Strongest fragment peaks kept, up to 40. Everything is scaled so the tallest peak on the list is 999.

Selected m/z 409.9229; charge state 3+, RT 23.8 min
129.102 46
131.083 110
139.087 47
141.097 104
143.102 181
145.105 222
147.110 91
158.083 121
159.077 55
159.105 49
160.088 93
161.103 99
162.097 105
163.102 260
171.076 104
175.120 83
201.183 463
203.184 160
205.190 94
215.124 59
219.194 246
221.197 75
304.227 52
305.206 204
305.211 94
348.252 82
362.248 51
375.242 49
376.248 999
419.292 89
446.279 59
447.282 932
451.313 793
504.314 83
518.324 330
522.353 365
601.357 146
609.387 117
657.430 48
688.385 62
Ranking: {"[iTRAQ8plex]-AAATSAK[iTRAQ8plex]": "99%"}
Modifications: an iTRAQ 8-plex tag on the N-terminus and an iTRAQ 8-plex tag on K7
Calculated monoisotopic mass: 1226.7444 Da
Error: +2.0 ppm
Intensity explained: 55%
Bond coverage: 6 of 6
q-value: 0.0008
Source protein: Nucleolin (NCL, P19338)
Protein's organism: Homo sapiens
Precursor neutral mass: 1226.747 Da
Assigned peaks:
159.077 → int SA
305.211 → whole tag
348.252 → a1
376.248 → b1
419.292 → a2
447.282 → b2
451.313 → y1
518.324 → b3
522.353 → y2
601.357 → b4-H2O
609.387 → y3
688.385 → b5-H2O

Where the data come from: The specimen is from Homo sapiens. The study examines how the proteome of the human lung adenocarcinoma cell line Calu-3 changes on SARS-CoV-2 infection. Infection was done with and without calpeptin, a cysteine protease inhibitor that acts on the viral protease Mpro and on host cathepsin L and calpain. Each sample was fractionated, apparently by cation exchange, and the fractions were analysed by LC-MS/MS. Cell lysate proteins digested and fractionated (apparently cation exchange, CEX fractions); 85 min LC gradient on a TripleTOF 5600. Conditions of this sample: strain: Calu-3; material: cells. Protein digestion was performed with trypsin. Acquired on TripleTOF 5600.